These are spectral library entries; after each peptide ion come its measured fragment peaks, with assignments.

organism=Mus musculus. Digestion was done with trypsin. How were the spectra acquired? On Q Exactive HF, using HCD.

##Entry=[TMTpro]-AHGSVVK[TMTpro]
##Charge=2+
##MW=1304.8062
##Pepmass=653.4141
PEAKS
110.072 | 18 = Imm-H; 176.160 | 2
178.167 | 3; 179.170 | 8
195.088 | 8 = HG internal; 230.171 | 22
232.177 | 12; 233.181 | 21
233.187 | 2; 244.129 | 1 = GSV internal
282.120 | 5 = HGS internal; 289.187 | 1
304.231 | 3; 305.214 | 25 = intact tag
322.240 | 3; 329.188 | 2 = b4^2+
348.256 | 32 = a1; 353.194 | 2
363.179 | 5; 375.249 | 4
376.251 | 83 = b1; 381.189 | 10 = HGSV internal
388.288 | 6; 389.253 | 4
450.319 | 4; 451.321 | 74 = y1
452.226 | 2; 452.263 | 5
462.246 | 3; 465.788 | 9 = y6^2+
480.257 | 19; 485.317 | 24 = a2
489.304 | 4; 513.312 | 49 = b2
542.339 | 2 = a3; 550.390 | 58 = y2
569.332 | 3; 570.334 | 27 = b3
580.297 | 2; 595.298 | 6
598.309 | 2; 626.363 | 4
629.372 | 13 = a4; 631.379 | 2
632.378 | 4; 633.377 | 5
639.356 | 14 = b4-H2O; 644.406 | 9 = p-H2O^2+
649.459 | 24 = y3; 656.362 | 2
657.366 | 48 = b4; 693.368 | 2
694.367 | 8; 710.430 | 5
718.482 | 2 = y4-H2O; 726.426 | 1
728.440 | 23 = a5; 736.492 | 30 = y4
738.424 | 18 = b5-H2O; 755.434 | 2
756.436 | 60 = b5; 768.440 | 7
769.437 | 12; 772.445 | 7
775.502 | 4 = y5-H2O; 792.512 | 2
793.513 | 72 = y5; 827.510 | 9 = a6
837.492 | 5 = b6-H2O; 841.473 | 2
843.480 | 2; 855.504 | 64 = b6
872.527 | 2; 873.512 | 8
910.514 | 2; 912.506 | 4
912.561 | 5 = y6-H2O; 918.527 | 4
930.572 | 59 = y6; 983.548 | 7
985.540 | 2; 989.563 | 3
1001.611 | 19; 1055.629 | 2
1072.652 | 2; 1073.643 | 12
1076.652 | 11; 1081.477 | 1
1082.476 | 1; 1115.657 | 5
1125.678 | 6; 1126.670 | 16
1127.661 | 17; 1130.667 | 8
1132.681 | 2; 1143.690 | 46
1144.682 | 100; 1147.690 | 66
1147.763 | 2; 1150.699 | 35
Posterior probability: 99%

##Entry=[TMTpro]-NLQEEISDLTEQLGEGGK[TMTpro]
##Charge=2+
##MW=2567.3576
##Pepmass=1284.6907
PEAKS
138.055 | 4; 173.150 | 3
179.170 | 3; 230.171 | 31
232.178 | 6; 233.181 | 9
258.109 | 3 = QE internal; 302.820 | 3
305.215 | 20 = intact tag; 322.241 | 4
388.288 | 7; 391.263 | 8 = a1
399.189 | 3; 418.255 | 8
419.258 | 67 = b1; 420.243 | 4
451.321 | 31 = y1; 491.280 | 8
500.237 | 3 = LQEE internal; 504.348 | 19 = a2
507.341 | 3; 508.343 | 29 = y2
531.340 | 4; 532.343 | 39 = b2
545.328 | 3; 549.369 | 7
562.354 | 3; 564.361 | 10
565.365 | 81 = y3; 590.350 | 11
632.408 | 12 = a3; 644.397 | 3
659.399 | 4; 660.403 | 53 = b3
676.397 | 5 = y4-H2O; 694.408 | 20 = y4
733.421 | 3 = y5-H2O; 744.759 | 4
745.094 | 4; 750.427 | 9
751.430 | 100 = y5; 761.451 | 10 = a4
772.418 | 3 = b4-NH3; 788.441 | 4
789.446 | 49 = b4; 846.505 | 4 = y6-H2O
863.511 | 4; 864.514 | 48 = y6
874.500 | 3; 890.494 | 17 = a5
900.476 | 3 = b5-H2O; 901.462 | 6 = b5-NH3
917.486 | 11; 918.489 | 99 = b5
974.564 | 6 = y7-H2O; 975.547 | 14 = y7-NH3
992.574 | 25 = y7; 1003.580 | 10 = a6
1014.546 | 4 = b6-NH3; 1030.569 | 4
1031.573 | 50 = b6; 1100.595 | 4 = b7-H2O
1103.607 | 6 = y8-H2O; 1116.636 | 5
1117.138 | 10; 1118.605 | 16 = b7
1121.616 | 18 = y8; 1204.657 | 3 = y9-H2O
1215.622 | 7 = b8-H2O; 1216.606 | 6 = b8-NH3
1222.664 | 23 = y9; 1232.631 | 5
1233.633 | 57 = b8; 1267.170 | 3
1275.684 | 10 = p-H2O^2+; 1317.733 | 3 = y10-H2O
1318.724 | 3 = y10-NH3; 1334.746 | 3
1335.748 | 21 = y10; 1346.718 | 22 = b9
1429.755 | 4 = b10-H2O; 1447.766 | 9 = b10
1450.774 | 8 = y11; 1519.799 | 4 = y12-H2O
1537.807 | 22 = y12; 1558.800 | 6 = b11-H2O
1576.807 | 10 = b11; 1593.835 | 4
1650.895 | 7 = y13; 1686.850 | 3 = b12-H2O
1704.867 | 10 = b12; 1779.932 | 4 = y14
1817.952 | 7 = b13; 1890.969 | 3 = y15-H2O
1908.974 | 5 = y15; 2004.015 | 6 = b15
2390.209 | 3; 2394.211 | 3
2407.234 | 3; 2411.242 | 6
Posterior probability: 99%

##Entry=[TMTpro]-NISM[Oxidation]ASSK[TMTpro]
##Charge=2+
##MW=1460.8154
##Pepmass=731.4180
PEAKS
110.072 | 2; 175.119 | 3
178.167 | 1; 179.170 | 2
230.171 | 14; 232.178 | 5
233.181 | 9; 233.187 | 2
276.217 | 2; 305.215 | 14 = intact tag
345.189 | 7; 348.257 | 3
361.637 | 2; 376.289 | 1
388.288 | 5; 391.263 | 14 = a1
418.257 | 2; 419.258 | 36 = b1
434.257 | 2; 451.321 | 20 = y1
456.684 | 2; 461.342 | 2
470.683 | 2; 476.316 | 2
504.348 | 15 = a2; 532.343 | 19 = b2
538.354 | 15 = y2; 549.370 | 5
556.311 | 2; 563.301 | 2
566.348 | 3; 591.381 | 8 = a3
601.365 | 2 = b3-H2O; 615.385 | 2
619.376 | 18 = b3; 625.386 | 19 = y3
633.355 | 3; 637.387 | 2
663.900 | 2; 667.362 | 3
677.406 | 2; 684.404 | 3
690.413 | 3; 690.905 | 6
691.361 | 3; 694.409 | 3
696.424 | 15 = y4; 698.918 | 6
699.419 | 100 = p-CH4SO^2+; 702.413 | 11 = b4-CH4SO
705.357 | 2; 718.450 | 2
722.408 | 2 = p-H2O^2+; 722.902 | 3 = p-NH3^2+
723.906 | 4; 745.456 | 2
753.446 | 11; 762.397 | 2
766.411 | 4 = b4; 773.451 | 11 = b5-CH4SO
775.472 | 2; 779.461 | 10 = y5-CH4SO
837.449 | 3 = b5; 843.461 | 2 = y5
848.446 | 2; 848.482 | 2
860.483 | 7 = b6-CH4SO; 863.446 | 1
866.494 | 21 = y6-CH4SO; 891.442 | 2
924.480 | 2 = b6; 929.506 | 3
930.491 | 6 = y6; 947.515 | 4 = b7-CH4SO
965.527 | 3; 979.578 | 10 = y7-CH4SO
1004.517 | 1; 1043.576 | 2 = y7
1093.621 | 6; 1157.617 | 1
1165.655 | 5; 1168.667 | 4
1218.682 | 2; 1219.674 | 5
1222.685 | 2; 1223.680 | 2
1235.700 | 12; 1236.694 | 37
1237.692 | 39; 1240.703 | 14
1241.706 | 14; 1242.709 | 18
1282.663 | 2; 1283.668 | 2
1284.655 | 2; 1299.685 | 5
1300.688 | 8; 1301.686 | 10
1304.700 | 3; 1306.705 | 4
Posterior probability: 99%